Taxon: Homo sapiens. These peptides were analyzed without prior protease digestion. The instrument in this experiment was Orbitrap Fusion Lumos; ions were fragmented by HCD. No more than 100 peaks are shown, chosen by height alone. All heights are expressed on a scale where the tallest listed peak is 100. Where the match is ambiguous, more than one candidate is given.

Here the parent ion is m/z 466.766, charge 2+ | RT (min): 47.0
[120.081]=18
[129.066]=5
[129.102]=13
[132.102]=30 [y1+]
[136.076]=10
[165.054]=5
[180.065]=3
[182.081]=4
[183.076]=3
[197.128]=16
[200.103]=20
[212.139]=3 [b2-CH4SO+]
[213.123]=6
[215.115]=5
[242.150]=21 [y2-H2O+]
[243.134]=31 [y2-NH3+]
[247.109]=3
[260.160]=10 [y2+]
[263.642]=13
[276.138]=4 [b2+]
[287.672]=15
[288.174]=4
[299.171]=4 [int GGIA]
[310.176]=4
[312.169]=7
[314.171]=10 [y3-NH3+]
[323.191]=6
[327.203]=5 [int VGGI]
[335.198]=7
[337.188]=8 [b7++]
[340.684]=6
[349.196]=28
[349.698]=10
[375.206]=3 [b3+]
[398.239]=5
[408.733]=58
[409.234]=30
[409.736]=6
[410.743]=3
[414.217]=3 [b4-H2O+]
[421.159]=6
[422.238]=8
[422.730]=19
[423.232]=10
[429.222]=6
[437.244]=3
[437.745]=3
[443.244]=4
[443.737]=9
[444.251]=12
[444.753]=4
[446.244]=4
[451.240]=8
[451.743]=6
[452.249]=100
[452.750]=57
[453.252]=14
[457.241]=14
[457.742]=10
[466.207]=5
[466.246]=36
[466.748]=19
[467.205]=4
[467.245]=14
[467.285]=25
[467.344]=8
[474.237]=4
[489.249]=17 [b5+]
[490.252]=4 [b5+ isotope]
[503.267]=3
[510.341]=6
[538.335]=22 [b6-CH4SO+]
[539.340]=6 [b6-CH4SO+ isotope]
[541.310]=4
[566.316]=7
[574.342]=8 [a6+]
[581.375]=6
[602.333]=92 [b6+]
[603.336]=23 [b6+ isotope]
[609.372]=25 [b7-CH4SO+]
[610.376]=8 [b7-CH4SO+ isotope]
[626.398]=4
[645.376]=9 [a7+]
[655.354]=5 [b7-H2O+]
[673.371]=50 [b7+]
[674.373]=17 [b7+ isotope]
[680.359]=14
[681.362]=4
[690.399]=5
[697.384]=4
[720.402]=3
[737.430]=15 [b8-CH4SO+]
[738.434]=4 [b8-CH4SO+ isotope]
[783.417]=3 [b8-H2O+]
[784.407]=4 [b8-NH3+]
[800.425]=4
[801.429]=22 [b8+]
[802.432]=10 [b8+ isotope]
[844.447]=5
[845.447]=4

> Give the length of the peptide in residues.
Its length is 9 residues.

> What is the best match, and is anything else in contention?
KM(ox)VGGIAQI (prob. 99%)

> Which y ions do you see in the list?
y1 and y2.